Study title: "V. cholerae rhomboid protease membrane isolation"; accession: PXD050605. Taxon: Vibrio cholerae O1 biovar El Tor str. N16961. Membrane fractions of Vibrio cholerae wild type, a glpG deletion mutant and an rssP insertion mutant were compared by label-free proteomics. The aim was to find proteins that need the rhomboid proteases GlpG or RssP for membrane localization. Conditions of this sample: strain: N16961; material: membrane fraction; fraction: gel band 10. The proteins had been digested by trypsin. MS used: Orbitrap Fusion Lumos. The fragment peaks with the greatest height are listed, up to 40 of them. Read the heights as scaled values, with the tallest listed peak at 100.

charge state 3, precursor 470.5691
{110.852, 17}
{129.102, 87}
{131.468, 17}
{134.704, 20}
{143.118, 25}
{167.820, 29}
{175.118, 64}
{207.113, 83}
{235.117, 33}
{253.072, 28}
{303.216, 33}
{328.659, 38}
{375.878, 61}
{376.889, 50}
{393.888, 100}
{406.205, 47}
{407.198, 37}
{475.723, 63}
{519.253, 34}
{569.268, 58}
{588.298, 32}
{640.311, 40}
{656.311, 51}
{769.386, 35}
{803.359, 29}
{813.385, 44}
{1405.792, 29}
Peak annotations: 175.118 y1 +R; 303.216 y2 +K; 813.385 y6; 407.198 y6²⁺; 475.723 y7²⁺ +H; 588.298 y9²⁺ +KP; 207.113 a2
Rank 1: SFKPHHDEEKR (firm)
PTMs: none; Calculated monoisotopic mass: 1408.6848 Da; Mass error: +0.5 ppm; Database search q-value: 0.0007; Protein match: Glycerol kinase (glpK, Q9KLJ9); Residues: 470-480